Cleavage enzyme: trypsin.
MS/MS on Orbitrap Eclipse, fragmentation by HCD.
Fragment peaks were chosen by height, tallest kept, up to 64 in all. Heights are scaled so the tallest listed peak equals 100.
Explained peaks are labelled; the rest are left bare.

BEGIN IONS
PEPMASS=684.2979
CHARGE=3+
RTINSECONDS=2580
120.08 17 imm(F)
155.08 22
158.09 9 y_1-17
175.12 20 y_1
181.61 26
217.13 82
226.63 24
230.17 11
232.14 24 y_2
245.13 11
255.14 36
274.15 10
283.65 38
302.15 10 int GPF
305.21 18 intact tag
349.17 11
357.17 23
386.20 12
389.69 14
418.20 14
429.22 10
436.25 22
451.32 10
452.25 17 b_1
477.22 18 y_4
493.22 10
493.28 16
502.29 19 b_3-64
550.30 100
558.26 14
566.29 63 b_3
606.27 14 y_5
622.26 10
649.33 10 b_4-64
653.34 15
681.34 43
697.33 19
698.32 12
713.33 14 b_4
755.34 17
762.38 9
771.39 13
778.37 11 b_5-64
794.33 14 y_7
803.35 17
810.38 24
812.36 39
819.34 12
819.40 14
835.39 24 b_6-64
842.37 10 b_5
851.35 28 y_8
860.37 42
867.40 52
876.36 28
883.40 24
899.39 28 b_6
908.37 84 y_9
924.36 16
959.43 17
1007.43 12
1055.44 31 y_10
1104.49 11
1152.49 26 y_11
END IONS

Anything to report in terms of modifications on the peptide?
Yes (a TMTpro tag on the N-terminus, oxidation on M1 and oxidation on M4).

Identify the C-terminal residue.
Arginine, written R.

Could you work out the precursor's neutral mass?
2049.872 Da, obtained as 3 × (m/z − 1.00728).

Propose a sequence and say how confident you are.
[TMTpro]-M[Oxidation]GGM[Oxidation]EGPFGGGMENMGR (firm, 99%)

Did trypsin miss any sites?
Zero missed sites.